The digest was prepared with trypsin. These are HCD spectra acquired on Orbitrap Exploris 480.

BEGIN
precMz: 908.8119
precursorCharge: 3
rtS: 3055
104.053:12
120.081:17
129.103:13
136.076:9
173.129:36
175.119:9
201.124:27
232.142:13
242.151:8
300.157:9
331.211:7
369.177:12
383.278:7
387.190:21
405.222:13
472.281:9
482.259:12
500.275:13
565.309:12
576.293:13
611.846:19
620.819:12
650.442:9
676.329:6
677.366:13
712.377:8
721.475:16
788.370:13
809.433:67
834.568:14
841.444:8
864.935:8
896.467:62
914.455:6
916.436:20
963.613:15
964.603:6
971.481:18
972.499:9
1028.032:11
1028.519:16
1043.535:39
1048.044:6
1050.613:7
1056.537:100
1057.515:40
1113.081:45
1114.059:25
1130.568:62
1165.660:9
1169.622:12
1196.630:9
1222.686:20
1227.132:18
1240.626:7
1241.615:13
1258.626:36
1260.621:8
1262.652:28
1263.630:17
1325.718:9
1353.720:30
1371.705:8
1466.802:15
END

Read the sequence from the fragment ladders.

In neutral form, the 3+ precursor at m/z 908.8119 has a mass of 2723.414 Da.

Start at 19.018 (water plus a proton) and follow the y series from the C-terminus:
y1 175.119: +156.101 = R
y2 232.142: +57.023 = G
y3 331.211: +99.069 = V
y5 565.309: +234.098 = a gap (could be A + Y, or F + S, or H + P, in either order)
y6 712.377: +147.068 = F
y7 809.433: +97.056 = P
y8 896.467: +87.034 = S
y9 1043.535: +147.068 = F
y10 1130.568: +87.033 = S
y11 1258.626: +128.058 = Q
y12 1371.705: +113.079 = L/I
Step from the last y ion to MH+: 1352.72 = a gap that this step does not resolve

Stepping through the b ions from the N-terminus, beginning from a proton (1.007):
b? 383.278: +382.271 = a gap that this step does not resolve
b? 650.442: +267.164 = a gap that this step does not resolve
b? 721.475: +71.033 = A
b? 834.568: +113.093 = L/I
b? 963.613: +129.045 = E
b? 1165.660: +202.047 = a gap (could be D + S, in either order)
b? 1222.686: +57.026 = G
b? 1353.720: +131.034 = M
b? 1466.802: +113.082 = L/I

The steps fix <gap 382.271><gap 267.164>ALE<gap 202.047>GMLQSFSPF<gap 234.098>VGR, where a mass stands for residues that they leave open. L is written for L/I.

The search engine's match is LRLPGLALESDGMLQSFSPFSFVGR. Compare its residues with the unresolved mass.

- LRL: calculated 382.269, observed 382.271
- PGL: calculated 267.158, observed 267.164
- SD: calculated 202.059, observed 202.047
- SF: calculated 234.100, observed 234.098
Total: 2723.411 Da calculated, 2723.414 Da from the precursor.

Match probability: 0.99
Peaks accounted for:
y1+ +R	175.12
y2+ +G	232.14
y3+ +V	331.21
y5+ +SF	565.31
y6+ +F	712.38
y7+ +P	809.43
y7++	405.22
y8+ +S	896.47
y9+ +F	1043.54
y10+ +S	1130.57
y11+ +Q	1258.63
y12+ +L	1371.71
b3+ +LRL	383.28
b6+ +PGL	650.44
b7+ +A	721.48
b8+ +L	834.57
b9+ +E	963.61
b11+ +SD	1165.66
b12+ +G	1222.69
b12++	611.85
b13+ +M	1353.72
b13++	677.37
b14+ +L	1466.80
b16++ +QS	841.44
y11-H2O+	1240.63
y11-NH3+	1241.62
y11-H2O++	620.82
y21-H2O++	1114.06
internal LQ	242.15
immonium M	104.05
immonium F	120.08